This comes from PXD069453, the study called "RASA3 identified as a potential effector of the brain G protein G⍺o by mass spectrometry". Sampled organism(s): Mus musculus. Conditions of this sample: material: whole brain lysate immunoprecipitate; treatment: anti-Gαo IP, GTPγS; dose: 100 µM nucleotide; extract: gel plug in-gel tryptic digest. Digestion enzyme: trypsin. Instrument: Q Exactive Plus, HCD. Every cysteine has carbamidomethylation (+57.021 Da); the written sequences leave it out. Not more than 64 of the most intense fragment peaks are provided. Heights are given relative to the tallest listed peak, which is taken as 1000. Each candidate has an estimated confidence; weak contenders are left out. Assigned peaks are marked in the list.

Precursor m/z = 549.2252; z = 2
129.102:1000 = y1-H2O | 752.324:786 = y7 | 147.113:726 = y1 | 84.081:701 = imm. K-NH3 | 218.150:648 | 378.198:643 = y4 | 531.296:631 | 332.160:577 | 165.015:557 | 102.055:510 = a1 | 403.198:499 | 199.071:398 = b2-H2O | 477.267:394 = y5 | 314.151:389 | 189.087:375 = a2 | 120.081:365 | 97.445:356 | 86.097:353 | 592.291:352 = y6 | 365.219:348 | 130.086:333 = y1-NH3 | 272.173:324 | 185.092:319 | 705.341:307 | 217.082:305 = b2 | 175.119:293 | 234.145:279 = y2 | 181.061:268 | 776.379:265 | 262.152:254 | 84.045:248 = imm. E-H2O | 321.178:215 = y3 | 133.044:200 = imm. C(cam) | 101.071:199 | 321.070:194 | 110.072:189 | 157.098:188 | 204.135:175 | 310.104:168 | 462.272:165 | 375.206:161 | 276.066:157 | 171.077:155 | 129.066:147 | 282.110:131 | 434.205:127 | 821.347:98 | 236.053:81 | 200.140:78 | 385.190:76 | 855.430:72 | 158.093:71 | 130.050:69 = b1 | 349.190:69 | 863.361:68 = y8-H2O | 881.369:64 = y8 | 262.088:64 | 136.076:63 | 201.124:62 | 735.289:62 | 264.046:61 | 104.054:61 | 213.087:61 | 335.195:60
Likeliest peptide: (ac)-SSECDVGSSK (99%)
Formula: C41H68N12O21S
Precursor error: +1.4 ppm
Intensity explained: 44%
Backbone bonds with an ion: 9 of 9
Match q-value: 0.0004
Protein: Sorbin and SH3 domain-containing protein 1 (Sorbs1, Q62417)
Measured neutral mass: 1096.436 Da